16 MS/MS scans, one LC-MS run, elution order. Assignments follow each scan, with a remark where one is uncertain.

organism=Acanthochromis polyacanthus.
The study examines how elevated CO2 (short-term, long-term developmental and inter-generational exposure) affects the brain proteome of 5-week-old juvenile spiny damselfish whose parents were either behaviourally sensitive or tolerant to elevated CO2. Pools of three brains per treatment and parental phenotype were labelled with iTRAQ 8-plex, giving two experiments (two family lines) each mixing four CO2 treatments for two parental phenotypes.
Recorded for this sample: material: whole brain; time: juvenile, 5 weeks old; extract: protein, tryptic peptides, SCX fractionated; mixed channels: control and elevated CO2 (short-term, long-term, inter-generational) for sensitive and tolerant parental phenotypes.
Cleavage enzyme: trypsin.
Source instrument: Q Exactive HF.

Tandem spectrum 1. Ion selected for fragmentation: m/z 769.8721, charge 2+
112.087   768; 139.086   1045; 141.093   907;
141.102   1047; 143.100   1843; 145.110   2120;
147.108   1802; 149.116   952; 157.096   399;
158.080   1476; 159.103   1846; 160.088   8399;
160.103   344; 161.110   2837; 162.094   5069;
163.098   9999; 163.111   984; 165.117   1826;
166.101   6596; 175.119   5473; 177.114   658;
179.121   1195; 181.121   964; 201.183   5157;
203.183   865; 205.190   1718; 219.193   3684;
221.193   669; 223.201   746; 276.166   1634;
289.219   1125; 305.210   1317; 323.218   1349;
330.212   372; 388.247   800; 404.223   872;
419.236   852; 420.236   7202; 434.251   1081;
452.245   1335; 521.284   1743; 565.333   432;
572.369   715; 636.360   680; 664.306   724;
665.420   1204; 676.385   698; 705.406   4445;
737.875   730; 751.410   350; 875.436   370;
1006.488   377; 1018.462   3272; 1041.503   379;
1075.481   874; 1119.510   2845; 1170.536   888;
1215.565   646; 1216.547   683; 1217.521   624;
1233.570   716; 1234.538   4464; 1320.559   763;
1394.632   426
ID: [+304.2054]-DTPQEMEQTR
Est. probability: 0.99
Assignments:
- 175.119: y1
- 276.166: y2
- 404.223: y3
- 664.306: y5
- 1018.462: y8
- 1119.510: y9
- 420.236: b1
- 521.284: b2
- 875.436: b5
- 1006.488: b6
- 112.087: imm R-NH3
- 305.210: cleaved tag

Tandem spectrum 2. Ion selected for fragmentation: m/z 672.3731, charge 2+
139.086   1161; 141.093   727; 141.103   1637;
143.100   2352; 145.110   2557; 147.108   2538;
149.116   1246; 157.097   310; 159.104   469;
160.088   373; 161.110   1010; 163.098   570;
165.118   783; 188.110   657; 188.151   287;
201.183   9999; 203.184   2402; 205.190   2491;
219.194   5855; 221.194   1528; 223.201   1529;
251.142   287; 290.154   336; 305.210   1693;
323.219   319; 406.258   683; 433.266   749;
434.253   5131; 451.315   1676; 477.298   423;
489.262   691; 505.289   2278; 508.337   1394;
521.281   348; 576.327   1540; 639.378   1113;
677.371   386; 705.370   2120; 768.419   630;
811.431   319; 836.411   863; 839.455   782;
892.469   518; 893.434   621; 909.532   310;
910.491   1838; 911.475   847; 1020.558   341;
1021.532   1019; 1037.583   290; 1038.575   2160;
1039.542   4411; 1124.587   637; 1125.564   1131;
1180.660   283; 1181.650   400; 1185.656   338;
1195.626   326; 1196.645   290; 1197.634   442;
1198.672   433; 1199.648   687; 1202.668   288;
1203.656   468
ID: [+304.2054]-EAAEMGK[+304.2054]
Est. probability: 0.99
Assignments:
- 451.315: y1
- 508.337: y2
- 639.378: y3
- 768.419: y4
- 839.455: y5
- 910.491: y6
- 434.253: b1
- 505.289: b2
- 576.327: b3
- 705.370: b4
- 836.411: b5
- 893.434: b6
- 406.258: a1
- 477.298: a2
- 677.371: a4
- 305.210: cleaved tag

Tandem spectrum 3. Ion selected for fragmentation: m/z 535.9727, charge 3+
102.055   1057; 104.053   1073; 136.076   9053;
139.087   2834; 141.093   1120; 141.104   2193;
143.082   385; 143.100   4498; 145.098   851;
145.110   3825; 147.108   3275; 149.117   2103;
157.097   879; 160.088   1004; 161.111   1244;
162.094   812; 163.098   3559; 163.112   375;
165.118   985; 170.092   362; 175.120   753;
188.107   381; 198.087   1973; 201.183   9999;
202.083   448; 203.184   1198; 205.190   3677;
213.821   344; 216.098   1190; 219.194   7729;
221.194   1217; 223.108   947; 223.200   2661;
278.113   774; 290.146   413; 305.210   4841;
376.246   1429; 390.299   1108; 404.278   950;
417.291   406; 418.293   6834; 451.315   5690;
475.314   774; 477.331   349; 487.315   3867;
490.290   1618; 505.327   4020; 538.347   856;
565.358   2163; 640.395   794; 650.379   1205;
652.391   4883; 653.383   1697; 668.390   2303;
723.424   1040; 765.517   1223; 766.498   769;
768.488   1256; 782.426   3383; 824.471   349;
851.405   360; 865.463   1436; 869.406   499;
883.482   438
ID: [+304.2054]-LSYNTASNK[+304.2054]
Est. probability: 0.99
Assignments:
- 451.315: y1
- 565.358: y2
- 652.391: y3
- 723.424: y4
- 824.471: y5
- 418.293: b1
- 505.327: b2
- 668.390: b3
- 782.426: b4
- 883.482: b5
- 487.315: b2-H2O
- 650.379: b3-H2O
- 865.463: b5-H2O
- 390.299: a1
- 477.331: a2
- 640.395: a3
- 136.076: imm Y
- 305.210: cleaved tag

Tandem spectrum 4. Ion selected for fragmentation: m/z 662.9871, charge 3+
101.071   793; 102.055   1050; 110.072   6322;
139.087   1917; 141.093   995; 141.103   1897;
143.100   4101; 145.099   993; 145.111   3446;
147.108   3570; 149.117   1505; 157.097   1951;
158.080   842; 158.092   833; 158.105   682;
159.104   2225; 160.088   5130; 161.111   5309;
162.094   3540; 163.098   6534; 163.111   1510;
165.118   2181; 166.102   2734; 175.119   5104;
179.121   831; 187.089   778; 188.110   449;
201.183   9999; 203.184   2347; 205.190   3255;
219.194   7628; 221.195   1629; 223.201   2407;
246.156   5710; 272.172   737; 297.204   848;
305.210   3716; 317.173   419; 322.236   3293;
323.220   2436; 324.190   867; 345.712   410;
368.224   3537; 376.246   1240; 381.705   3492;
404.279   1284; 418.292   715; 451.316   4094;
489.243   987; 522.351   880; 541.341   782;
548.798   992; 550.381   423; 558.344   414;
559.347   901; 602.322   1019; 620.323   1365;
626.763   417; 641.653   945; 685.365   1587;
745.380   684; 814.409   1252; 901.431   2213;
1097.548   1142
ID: [+304.2054]-ARDDM[+15.9949]ISEM[+15.9949]LNEAR
Est. probability: 0.90
Assignments:
- 175.119: y1
- 246.156: y2
- 489.243: y4
- 602.322: y5
- 376.246: b1
- 324.190: b3++
- 381.705: b4++
- 158.092: y1-NH3
- 685.365: y6-CH4SO
- 901.431: y8-CH4SO
- 745.380: b4-NH3
- 641.653: precursor-CH4SO+++
- 102.055: imm E
- 305.210: cleaved tag

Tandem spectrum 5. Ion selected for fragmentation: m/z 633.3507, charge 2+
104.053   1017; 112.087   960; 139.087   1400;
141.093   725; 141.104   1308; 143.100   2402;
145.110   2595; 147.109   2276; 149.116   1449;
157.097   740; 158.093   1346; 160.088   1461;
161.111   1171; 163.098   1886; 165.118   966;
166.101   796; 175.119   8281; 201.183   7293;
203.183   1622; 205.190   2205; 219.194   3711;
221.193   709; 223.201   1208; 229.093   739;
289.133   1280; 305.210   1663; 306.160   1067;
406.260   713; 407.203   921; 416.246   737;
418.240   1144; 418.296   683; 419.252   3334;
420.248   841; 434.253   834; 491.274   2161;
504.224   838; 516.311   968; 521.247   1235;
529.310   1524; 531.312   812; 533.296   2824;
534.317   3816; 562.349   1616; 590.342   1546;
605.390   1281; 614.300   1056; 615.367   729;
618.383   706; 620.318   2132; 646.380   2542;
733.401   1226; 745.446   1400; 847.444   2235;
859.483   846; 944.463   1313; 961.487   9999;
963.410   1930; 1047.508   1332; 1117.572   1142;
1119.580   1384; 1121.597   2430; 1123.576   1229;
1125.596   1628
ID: [+304.2054]-NNIVNTMR
Est. probability: 0.99
Assignments:
- 175.119: y1
- 306.160: y2
- 407.203: y3
- 521.247: y4
- 620.318: y5
- 733.401: y6
- 847.444: y7
- 419.252: b1
- 533.296: b2
- 646.380: b3
- 745.446: b4
- 859.483: b5
- 158.093: y1-NH3
- 289.133: y2-NH3
- 504.224: y4-NH3
- 618.383: a3
- 104.053: imm M
- 112.087: imm R-NH3
- 305.210: cleaved tag

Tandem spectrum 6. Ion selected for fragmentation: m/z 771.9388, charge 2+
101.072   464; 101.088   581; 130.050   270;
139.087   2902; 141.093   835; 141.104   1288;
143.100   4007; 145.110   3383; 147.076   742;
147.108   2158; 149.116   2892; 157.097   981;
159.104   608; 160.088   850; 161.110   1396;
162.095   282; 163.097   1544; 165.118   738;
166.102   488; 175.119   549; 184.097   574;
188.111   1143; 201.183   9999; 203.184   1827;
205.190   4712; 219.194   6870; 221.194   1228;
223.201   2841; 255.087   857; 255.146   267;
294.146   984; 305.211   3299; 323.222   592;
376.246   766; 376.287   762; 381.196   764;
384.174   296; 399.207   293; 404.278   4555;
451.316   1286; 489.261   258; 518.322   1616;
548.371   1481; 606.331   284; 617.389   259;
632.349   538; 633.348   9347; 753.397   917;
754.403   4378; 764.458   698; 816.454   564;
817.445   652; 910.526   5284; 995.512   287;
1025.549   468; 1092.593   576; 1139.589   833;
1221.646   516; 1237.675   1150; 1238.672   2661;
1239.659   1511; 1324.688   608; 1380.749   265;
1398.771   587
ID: [+304.2054]-VNDPSK[+304.2054]FQ
Est. probability: 0.99
Assignments:
- 147.076: y1
- 294.146: y2
- 910.526: y5
- 1025.549: y6
- 1139.589: y7
- 404.278: b1
- 518.322: b2
- 633.348: b3
- 817.445: b5
- 130.050: y1-NH3
- 376.287: a1
- 617.389: int PSK[+304.2054]
- 764.458: int PSK[+304.2054]F
- 101.072: imm Q
- 305.211: cleaved tag

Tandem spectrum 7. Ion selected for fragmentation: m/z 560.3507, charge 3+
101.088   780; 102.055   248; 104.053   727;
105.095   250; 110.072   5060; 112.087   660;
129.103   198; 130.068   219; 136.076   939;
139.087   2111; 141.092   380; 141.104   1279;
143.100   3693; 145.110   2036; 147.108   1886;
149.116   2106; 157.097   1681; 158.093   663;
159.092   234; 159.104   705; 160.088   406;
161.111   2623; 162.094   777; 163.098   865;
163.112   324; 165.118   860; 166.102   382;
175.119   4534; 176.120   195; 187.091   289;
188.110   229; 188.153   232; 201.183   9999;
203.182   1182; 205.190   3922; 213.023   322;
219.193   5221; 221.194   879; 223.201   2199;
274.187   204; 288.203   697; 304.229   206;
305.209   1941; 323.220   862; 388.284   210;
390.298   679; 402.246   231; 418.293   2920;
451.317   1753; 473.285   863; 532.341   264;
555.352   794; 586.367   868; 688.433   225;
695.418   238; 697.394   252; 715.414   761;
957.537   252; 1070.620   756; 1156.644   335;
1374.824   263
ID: [+304.2054]-INK[+304.2054]ELANIR
Est. probability: 0.99
Assignments:
- 175.119: y1
- 288.203: y2
- 402.246: y3
- 473.285: y4
- 586.367: y5
- 715.414: y6
- 418.293: b1
- 532.341: b2
- 158.093: y1-NH3
- 697.394: y6-H2O
- 1374.824: b7-NH3
- 390.298: a1
- 102.055: imm E
- 112.087: imm R-NH3

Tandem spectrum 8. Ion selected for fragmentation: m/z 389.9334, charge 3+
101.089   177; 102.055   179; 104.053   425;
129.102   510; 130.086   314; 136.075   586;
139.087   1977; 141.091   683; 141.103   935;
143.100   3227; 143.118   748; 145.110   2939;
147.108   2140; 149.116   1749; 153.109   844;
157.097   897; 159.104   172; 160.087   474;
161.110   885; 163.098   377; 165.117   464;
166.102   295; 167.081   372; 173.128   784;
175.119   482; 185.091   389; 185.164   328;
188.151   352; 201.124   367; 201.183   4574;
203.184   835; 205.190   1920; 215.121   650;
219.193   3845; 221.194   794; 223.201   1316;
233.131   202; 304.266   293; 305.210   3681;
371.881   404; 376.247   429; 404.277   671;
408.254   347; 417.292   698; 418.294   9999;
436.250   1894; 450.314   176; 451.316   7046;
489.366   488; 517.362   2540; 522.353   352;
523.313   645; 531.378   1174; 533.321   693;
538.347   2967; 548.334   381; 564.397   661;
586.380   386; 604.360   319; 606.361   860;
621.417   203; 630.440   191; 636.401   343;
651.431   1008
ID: [+304.2054]-IVLHLLR
Est. probability: 0.80
Competing matches: anything else (0.20)
Assignments:
- 175.119: y1
- 538.347: y4
- 651.431: y5
- 418.294: b1
- 517.362: b2
- 630.440: b3
- 489.366: a2
- 305.210: cleaved tag

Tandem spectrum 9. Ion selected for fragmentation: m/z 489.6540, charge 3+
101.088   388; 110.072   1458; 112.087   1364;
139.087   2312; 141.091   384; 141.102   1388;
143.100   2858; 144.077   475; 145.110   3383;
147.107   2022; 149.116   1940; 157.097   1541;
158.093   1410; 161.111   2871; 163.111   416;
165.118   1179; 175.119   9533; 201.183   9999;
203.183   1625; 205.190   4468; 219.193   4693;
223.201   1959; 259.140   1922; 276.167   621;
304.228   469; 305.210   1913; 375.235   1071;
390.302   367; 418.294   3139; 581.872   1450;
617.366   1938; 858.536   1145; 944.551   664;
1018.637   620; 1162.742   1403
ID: [+304.2054]-LK[+304.2054]ELVTR
Est. probability: 0.99
Assignments:
- 175.119: y1
- 276.167: y2
- 375.235: y3
- 617.366: y5
- 418.294: b1
- 158.093: y1-NH3
- 259.140: y2-NH3
- 390.302: a1
- 112.087: imm R-NH3

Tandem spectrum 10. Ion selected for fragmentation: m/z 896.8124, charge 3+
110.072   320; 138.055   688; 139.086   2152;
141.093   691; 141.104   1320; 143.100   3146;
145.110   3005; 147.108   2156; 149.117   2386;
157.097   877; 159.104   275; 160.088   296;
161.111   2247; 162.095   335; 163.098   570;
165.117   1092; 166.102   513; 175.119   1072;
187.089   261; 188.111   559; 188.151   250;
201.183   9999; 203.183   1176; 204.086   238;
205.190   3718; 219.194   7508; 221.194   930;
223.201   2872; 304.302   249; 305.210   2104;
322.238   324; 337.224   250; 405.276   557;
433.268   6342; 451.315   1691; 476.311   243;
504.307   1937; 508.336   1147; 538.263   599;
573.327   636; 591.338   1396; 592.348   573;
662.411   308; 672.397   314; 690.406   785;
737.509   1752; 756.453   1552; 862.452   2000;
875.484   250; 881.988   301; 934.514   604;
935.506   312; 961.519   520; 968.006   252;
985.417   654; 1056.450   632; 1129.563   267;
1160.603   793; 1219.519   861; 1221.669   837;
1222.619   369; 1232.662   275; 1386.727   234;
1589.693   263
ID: [+304.2054]-QASVGDVNTARPGM[+15.9949]LDFTGK[+304.2054]
Est. probability: 0.90
Assignments:
- 451.315: y1
- 508.336: y2
- 756.453: y4
- 433.268: b1
- 504.307: b2
- 591.338: b3
- 690.406: b4
- 862.452: b6
- 961.519: b7
- 1221.669: y9-CH4SO
- 573.327: b3-H2O
- 672.397: b4-H2O
- 1386.727: b11-NH3
- 405.276: a1
- 476.311: a2
- 662.411: a4
- 305.210: cleaved tag

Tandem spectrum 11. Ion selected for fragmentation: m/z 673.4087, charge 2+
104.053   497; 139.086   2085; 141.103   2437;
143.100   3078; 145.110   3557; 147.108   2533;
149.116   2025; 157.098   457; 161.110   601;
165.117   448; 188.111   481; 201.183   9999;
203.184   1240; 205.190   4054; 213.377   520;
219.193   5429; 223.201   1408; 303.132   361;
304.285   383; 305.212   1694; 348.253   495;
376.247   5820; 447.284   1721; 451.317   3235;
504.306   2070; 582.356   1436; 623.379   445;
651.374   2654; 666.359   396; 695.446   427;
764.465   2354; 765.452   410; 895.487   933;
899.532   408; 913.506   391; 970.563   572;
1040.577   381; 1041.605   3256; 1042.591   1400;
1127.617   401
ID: [+304.2054]-AAGFLMK[+304.2054]
Est. probability: 0.99
Assignments:
- 451.317: y1
- 582.356: y2
- 695.446: y3
- 899.532: y5
- 970.563: y6
- 376.247: b1
- 447.284: b2
- 504.306: b3
- 651.374: b4
- 764.465: b5
- 895.487: b6
- 348.253: a1
- 623.379: a4
- 104.053: imm M
- 305.212: cleaved tag

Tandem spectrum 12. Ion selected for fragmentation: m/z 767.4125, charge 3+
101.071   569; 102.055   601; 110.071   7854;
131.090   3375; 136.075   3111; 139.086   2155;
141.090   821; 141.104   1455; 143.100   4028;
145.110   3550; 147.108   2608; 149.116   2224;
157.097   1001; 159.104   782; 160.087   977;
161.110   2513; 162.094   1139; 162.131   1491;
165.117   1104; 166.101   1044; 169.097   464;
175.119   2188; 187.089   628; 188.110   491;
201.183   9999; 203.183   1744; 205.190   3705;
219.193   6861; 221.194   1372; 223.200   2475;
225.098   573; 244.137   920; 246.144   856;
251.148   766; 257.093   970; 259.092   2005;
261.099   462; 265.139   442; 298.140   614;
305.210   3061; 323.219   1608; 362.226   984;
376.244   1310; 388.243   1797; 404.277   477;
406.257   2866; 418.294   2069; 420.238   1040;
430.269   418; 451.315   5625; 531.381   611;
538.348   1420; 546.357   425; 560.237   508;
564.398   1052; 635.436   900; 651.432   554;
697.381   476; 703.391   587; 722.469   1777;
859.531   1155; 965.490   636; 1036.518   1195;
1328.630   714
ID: [+304.2054]-TPAEFDAYELHSAIK[+304.2054]
Est. probability: 0.99
Assignments:
- 451.315: y1
- 564.398: y2
- 635.436: y3
- 722.469: y4
- 859.531: y5
- 430.269: y5++
- 406.257: b1
- 703.391: b4
- 965.490: b6
- 1036.518: b7
- 1328.630: b9
- 546.357: a3
- 298.140: int PAE
- 560.237: int PAEFD
- 102.055: imm E
- 110.071: imm H
- 136.075: imm Y
- 305.210: cleaved tag

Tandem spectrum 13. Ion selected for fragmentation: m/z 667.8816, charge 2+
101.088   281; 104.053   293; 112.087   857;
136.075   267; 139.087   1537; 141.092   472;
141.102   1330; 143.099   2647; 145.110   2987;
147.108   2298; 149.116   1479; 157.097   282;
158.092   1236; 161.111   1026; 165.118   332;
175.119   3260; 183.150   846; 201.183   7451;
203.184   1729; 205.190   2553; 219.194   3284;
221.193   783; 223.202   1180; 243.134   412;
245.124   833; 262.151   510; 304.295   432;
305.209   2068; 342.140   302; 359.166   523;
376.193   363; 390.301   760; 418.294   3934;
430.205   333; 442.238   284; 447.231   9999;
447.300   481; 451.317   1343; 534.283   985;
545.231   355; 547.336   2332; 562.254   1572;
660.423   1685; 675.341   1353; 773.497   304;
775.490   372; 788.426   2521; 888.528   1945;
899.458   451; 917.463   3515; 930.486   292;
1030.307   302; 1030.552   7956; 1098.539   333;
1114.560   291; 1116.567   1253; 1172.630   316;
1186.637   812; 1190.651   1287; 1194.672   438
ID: [+304.2054]-LELLDANSR
Est. probability: 0.99
Assignments:
- 175.119: y1
- 262.151: y2
- 376.193: y3
- 447.231: y4
- 562.254: y5
- 675.341: y6
- 788.426: y7
- 917.463: y8
- 418.294: b1
- 547.336: b2
- 660.423: b3
- 773.497: b4
- 888.528: b5
- 158.092: y1-NH3
- 245.124: y2-NH3
- 359.166: y3-NH3
- 430.205: y4-NH3
- 545.231: y5-NH3
- 899.458: y8-H2O
- 390.301: a1
- 243.134: int EL
- 112.087: imm R-NH3
- 305.209: cleaved tag

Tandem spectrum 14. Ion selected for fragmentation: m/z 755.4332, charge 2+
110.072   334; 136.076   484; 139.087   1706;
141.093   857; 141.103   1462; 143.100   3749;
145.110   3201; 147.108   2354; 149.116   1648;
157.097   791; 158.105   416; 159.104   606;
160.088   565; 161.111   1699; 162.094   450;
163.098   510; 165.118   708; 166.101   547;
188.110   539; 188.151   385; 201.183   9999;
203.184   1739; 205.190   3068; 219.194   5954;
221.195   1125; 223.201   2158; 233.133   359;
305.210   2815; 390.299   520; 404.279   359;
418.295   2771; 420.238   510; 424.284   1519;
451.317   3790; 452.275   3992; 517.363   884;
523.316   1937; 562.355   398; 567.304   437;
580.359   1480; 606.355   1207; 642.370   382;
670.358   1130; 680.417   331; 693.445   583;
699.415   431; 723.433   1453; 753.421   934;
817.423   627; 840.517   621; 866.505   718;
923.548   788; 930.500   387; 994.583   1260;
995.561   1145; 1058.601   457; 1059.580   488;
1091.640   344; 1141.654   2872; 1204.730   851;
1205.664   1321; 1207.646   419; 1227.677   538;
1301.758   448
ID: [+304.2054]-FAM[+15.9949]FIEK[+304.2054]
Est. probability: 0.99
Assignments:
- 451.317: y1
- 580.359: y2
- 693.445: y3
- 840.517: y4
- 1058.601: y6
- 452.275: b1
- 523.316: b2
- 670.358: b3
- 817.423: b4
- 930.500: b5
- 562.355: y2-H2O
- 923.548: y5-CH4SO
- 994.583: y6-CH4SO
- 606.355: b3-CH4SO
- 753.421: b4-CH4SO
- 866.505: b5-CH4SO
- 424.284: a1
- 642.370: a3
- 723.433: precursor-CH4SO++
- 305.210: cleaved tag

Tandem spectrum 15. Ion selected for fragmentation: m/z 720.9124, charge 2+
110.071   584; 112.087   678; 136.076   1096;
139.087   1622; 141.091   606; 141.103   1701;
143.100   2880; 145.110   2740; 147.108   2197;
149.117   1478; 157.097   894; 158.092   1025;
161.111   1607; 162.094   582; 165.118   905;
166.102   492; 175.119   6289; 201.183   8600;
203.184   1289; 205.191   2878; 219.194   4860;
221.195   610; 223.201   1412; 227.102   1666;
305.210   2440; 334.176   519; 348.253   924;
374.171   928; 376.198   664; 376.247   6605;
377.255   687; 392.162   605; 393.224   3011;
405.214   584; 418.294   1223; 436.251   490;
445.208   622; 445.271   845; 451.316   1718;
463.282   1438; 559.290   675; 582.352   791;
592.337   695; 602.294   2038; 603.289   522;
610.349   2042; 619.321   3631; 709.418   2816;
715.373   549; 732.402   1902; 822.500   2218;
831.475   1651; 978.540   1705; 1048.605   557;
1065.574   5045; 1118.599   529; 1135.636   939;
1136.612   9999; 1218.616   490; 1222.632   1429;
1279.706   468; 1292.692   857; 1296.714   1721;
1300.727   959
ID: [+304.2054]-ASFVLPEFAR
Est. probability: 0.99
Assignments:
- 175.119: y1
- 393.224: y3
- 619.321: y5
- 732.402: y6
- 831.475: y7
- 978.540: y8
- 1065.574: y9
- 376.247: b1
- 463.282: b2
- 610.349: b3
- 709.418: b4
- 822.500: b5
- 1048.605: b7
- 158.092: y1-NH3
- 376.198: y3-NH3
- 602.294: y5-NH3
- 715.373: y6-NH3
- 445.271: b2-H2O
- 592.337: b3-H2O
- 348.253: a1
- 582.352: a3
- 334.176: int SFV
- 374.171: int PEF
- 445.208: int PEFA
- 112.087: imm R-NH3
- 305.210: cleaved tag

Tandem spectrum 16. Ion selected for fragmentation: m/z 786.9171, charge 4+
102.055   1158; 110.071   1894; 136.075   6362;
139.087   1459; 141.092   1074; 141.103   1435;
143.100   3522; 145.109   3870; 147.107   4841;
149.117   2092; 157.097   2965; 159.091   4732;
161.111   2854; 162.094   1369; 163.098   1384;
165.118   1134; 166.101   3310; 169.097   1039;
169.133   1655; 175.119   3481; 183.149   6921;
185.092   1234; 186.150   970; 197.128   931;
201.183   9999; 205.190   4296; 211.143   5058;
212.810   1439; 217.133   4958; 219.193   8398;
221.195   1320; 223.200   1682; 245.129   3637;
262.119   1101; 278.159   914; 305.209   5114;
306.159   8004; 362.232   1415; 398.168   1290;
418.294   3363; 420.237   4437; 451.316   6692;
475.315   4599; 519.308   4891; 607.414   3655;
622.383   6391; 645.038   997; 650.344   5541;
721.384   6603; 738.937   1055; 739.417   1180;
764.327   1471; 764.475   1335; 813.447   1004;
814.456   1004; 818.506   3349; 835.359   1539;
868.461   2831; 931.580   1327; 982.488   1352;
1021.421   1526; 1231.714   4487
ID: [+304.2054]-GIFPVLYTK[+304.2054]PANDVWAEDVDMR
Est. probability: 0.90
Assignments:
- 175.119: y1
- 306.159: y2
- 764.327: y6
- 835.359: y7
- 1021.421: y8
- 362.232: b1
- 475.315: b2
- 622.383: b3
- 818.506: b5
- 931.580: b6
- 398.168: int PAND
- 102.055: imm E
- 136.075: imm Y
- 159.091: imm W
- 305.209: cleaved tag